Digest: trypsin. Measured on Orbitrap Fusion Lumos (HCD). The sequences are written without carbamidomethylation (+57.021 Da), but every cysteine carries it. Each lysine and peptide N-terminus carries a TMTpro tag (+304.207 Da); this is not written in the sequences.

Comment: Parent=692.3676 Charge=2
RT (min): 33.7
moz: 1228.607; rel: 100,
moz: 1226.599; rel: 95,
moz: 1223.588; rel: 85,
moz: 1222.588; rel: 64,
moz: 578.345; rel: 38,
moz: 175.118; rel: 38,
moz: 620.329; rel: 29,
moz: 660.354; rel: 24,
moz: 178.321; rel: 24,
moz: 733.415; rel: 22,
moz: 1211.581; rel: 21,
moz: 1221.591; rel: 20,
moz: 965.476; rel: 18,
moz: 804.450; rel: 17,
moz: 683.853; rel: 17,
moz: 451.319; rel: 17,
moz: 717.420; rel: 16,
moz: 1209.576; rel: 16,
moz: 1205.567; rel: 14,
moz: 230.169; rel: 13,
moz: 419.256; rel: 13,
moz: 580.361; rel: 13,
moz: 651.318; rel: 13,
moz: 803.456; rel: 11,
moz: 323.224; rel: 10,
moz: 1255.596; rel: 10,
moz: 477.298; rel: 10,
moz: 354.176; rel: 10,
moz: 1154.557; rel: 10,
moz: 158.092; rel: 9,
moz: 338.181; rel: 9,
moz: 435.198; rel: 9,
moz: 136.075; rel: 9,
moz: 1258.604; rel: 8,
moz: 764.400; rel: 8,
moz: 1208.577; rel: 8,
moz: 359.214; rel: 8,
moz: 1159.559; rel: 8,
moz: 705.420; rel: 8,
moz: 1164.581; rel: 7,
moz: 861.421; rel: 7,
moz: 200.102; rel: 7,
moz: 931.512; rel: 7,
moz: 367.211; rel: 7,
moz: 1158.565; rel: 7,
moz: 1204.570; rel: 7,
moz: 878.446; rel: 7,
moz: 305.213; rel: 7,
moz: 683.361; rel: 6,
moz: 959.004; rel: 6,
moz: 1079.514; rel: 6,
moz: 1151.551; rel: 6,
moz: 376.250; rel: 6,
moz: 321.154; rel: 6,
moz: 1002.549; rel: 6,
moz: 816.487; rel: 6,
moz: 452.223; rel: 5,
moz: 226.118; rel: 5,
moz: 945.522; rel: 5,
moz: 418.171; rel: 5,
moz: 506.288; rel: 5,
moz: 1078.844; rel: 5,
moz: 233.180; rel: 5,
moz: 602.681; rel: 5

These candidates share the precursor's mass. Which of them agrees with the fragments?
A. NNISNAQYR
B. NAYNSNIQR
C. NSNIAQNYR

It's C: NSNIAQNYR. Matched b and y ions by option: 6 for A, 3 for B and 12 for C.

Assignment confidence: very high
Assignments: 136.075 = imm. Y, 158.092 = y1-NH3, 175.118 = y1, 305.213 = cleaved tag, 321.154 = y2-NH3, 338.181 = y2, 419.256 = b1, 435.198 = y3-NH3, 452.223 = y3, 506.288 = b2, 620.329 = b3, 651.318 = y5, 683.361 = precursor-H2O²⁺, 683.853 = precursor-NH3²⁺, 705.420 = a4, 733.415 = b4, 764.400 = y6, 804.450 = b5, 861.421 = y7-NH3, 878.446 = y7, 965.476 = y8